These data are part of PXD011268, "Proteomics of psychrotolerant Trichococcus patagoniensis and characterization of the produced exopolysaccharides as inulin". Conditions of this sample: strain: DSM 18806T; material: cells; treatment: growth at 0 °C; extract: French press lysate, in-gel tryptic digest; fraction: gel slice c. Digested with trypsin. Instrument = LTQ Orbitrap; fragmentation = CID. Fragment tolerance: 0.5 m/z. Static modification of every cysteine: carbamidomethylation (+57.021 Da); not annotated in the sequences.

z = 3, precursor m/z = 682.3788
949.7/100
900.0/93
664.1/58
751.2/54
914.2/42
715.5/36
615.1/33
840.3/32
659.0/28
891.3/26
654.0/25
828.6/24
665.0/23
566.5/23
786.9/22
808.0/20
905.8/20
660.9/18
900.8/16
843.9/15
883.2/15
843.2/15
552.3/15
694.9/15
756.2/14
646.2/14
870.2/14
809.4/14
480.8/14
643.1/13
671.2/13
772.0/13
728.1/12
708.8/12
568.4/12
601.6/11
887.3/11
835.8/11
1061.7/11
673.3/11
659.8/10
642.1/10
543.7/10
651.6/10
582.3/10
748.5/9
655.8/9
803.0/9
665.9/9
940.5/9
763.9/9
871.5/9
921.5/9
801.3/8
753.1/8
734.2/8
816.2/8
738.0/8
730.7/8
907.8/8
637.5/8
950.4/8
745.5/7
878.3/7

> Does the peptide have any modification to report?
Modifications to report: none.

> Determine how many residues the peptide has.
The peptide has 19 residues.

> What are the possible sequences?
RGEALSIEQFADLANALVK, probability 0.99

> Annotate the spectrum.
615.1 is y6 | 728.1 is y7 | 843.2 is y8 | 914.2 is y9 | 816.2 is y15++ | 601.6 is b11++ | 715.5 is b13++ | 751.2 is b14++ | 843.9 is b16++ | 900.0 is b17++ | 949.7 is b18++